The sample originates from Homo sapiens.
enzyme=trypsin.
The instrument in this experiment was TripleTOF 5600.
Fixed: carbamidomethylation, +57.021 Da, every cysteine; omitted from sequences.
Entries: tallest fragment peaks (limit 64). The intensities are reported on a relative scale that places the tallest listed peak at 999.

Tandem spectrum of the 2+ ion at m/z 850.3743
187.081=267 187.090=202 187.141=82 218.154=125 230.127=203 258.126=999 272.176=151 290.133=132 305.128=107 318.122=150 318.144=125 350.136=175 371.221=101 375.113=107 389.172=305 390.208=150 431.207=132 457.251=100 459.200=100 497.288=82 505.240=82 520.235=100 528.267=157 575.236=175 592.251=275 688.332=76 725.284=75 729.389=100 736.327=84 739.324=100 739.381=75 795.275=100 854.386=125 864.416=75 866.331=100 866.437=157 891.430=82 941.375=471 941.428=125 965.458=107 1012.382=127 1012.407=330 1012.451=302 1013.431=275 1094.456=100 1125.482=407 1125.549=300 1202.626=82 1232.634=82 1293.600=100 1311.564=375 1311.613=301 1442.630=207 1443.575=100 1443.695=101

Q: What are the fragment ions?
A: y6 592.251, y7 739.324, y9 941.375, y10 1012.407, y11 1125.482, y12 1311.564, y13 1442.630, b2 258.126, b4 575.236, b5 688.332, y12-H2O 1293.600, a2 230.127, int(SDGD) 375.113, int(MWL) 431.207

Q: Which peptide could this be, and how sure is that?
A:
1. AWMWLASDFSDGDAK, very strong

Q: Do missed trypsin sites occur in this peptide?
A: No site was missed.

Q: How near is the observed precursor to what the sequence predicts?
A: The theoretical value, m/z 850.3747, yields a relative error of -0.4 ppm.

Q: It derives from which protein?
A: RANBP2-like and GRIP domain-containing protein 1 (RGPD1, P0DJD0), residues 1113 to 1127; it is shared, with other genes numbering 2.

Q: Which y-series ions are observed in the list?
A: y6, y7, y9, y10, y11, y12 and y13.